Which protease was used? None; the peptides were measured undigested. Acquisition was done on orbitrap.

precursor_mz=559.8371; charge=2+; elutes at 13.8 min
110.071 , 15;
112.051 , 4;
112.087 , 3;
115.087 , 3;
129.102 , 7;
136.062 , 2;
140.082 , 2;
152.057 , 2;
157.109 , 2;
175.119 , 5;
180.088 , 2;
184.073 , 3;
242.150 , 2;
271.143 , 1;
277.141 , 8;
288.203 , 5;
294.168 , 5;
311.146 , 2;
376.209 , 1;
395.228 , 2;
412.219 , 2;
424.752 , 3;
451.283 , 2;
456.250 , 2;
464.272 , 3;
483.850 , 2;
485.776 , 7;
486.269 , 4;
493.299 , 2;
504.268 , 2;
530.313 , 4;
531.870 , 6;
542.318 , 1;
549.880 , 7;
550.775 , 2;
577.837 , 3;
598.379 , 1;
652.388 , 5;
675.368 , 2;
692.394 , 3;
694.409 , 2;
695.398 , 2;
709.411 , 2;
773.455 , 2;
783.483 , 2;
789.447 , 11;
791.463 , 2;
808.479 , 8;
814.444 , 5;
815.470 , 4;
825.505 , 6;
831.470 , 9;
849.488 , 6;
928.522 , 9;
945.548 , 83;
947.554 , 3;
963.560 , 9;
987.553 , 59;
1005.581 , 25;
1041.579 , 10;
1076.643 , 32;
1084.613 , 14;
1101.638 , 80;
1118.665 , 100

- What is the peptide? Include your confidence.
  1. HRVQPGRRI, probability 99%

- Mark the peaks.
  288.203 [y2], 598.379 [y5], 825.505 [y7], 294.168 [b2], 675.368 [b6], 831.470 [b7], 709.411 [y6-NH3], 808.479 [y7-NH3], 277.141 [b2-NH3], 376.209 [b3-NH3], 504.268 [b4-NH3], 814.444 [b7-NH3], 485.776 [b8-NH3++], 1118.665 [p], 110.071 [imm(H)], 112.087 [imm(R-NH3)]

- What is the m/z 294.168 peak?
  The annotation at m/z 294.168 is b2, which stands for the first 2 residues (HR), charge 1+.

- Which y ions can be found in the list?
  y2, y5 and y7.

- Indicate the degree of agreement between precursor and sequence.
  Against the calculated m/z of 559.8363, the error is +1.4 ppm.

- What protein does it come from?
  Napsin-A (NAPSA, O96009), residues 32 to 40.